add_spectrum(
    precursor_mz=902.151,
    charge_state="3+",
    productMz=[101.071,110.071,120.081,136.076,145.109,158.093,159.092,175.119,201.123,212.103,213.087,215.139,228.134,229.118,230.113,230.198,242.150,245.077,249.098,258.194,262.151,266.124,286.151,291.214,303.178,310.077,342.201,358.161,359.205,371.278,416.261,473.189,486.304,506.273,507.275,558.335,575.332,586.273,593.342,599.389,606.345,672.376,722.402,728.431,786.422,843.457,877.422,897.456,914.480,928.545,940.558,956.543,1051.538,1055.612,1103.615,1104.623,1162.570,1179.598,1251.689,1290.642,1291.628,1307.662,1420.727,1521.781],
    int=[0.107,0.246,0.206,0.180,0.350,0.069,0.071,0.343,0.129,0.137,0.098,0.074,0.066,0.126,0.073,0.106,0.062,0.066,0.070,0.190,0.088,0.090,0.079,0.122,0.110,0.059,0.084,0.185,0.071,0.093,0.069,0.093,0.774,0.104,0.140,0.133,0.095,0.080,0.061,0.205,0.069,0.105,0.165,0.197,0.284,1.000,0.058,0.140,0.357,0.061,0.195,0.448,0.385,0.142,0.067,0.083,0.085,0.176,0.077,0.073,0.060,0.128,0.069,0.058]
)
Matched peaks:
  843.46 b6
  486.30 b3
  956.54 b7
  1051.54 y9
  914.48 y8
  145.11 intact tag
  175.12 y1
  786.42 y7
  110.07 imm H
  599.39 b4
  728.43 b5
  258.19 b1
  358.16 internal DLE
  1179.60 y10
  1055.61 b8
  897.46 y8-NH3
  212.10 internal QT-H2O
  558.34 y5
  201.12 internal LD-CO
  1307.66 y11
  229.12 internal LD
  303.18 y2
  101.07 imm Q
  230.20 a1
  672.38 y6
  473.19 internal DLED
  371.28 b2
  266.12 internal QH
  1162.57 y10-NH3
  342.20 internal LDL
  286.15 y2-NH3
  215.14 internal TL
  230.11 internal QT
  416.26 y3
  158.09 y1-NH3
  228.13 internal VQ
  245.08 internal ED
  242.15 internal LQ
  928.55 a7
  1521.78 y13
Sequence: [iTRAQ4plex]-ILDLEDLVQTLQQHQNNAALQR
Confidence in the match: 0.99
Alternative assignments: none found
Modified residues: an iTRAQ 4-plex tag on the N-terminus; Monoisotopic mass: 2703.4426 Da; Matched intensity: 76%; Observed mass: 2703.431 Da; Stretches of unproven order: T10-L11

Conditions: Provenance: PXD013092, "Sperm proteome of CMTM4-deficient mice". Species: Mus musculus. Sample details: material: sperm; itraq mix: Cmtm4 knockout and wild type. Proteolytic enzyme: trypsin. Measured on Q Exactive.